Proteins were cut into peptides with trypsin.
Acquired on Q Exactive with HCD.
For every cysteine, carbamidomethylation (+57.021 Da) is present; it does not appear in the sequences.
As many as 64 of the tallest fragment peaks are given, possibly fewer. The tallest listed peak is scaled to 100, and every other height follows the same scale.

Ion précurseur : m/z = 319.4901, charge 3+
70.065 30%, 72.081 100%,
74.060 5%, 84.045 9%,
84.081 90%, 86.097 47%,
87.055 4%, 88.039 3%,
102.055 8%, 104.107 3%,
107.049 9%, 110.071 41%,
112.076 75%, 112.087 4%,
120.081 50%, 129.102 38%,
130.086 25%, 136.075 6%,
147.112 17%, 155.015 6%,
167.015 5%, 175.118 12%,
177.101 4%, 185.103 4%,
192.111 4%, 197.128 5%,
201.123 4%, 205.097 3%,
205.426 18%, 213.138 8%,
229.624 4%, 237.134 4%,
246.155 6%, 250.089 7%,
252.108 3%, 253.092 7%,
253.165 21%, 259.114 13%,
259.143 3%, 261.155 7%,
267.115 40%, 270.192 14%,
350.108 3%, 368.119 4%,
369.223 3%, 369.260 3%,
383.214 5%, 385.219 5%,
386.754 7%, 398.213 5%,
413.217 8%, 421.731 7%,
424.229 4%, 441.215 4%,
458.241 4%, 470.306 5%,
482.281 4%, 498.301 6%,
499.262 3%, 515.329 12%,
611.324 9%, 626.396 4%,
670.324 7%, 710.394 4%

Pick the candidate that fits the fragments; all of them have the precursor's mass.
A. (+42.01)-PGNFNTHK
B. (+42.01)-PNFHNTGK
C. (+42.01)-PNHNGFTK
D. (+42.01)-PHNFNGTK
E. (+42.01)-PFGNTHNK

Select E ((+42.01)-PFGNTHNK). Matches (b and y ions) = 4 for A, 2 for B, 2 for C, 2 for D and 6 for E.

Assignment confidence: 99%
Fragment ions: 84.081 -> imm K-17, 112.076 -> a1, 120.081 -> imm F, 110.071 -> imm H, 129.102 -> y1-18, 70.065 -> imm P, 130.086 -> y1-17, 147.112 -> y1, 261.155 -> y2, 670.324 -> y6, 74.060 -> y1^2+, 398.213 -> y3, 87.055 -> imm N, 259.143 -> a2, 499.262 -> y4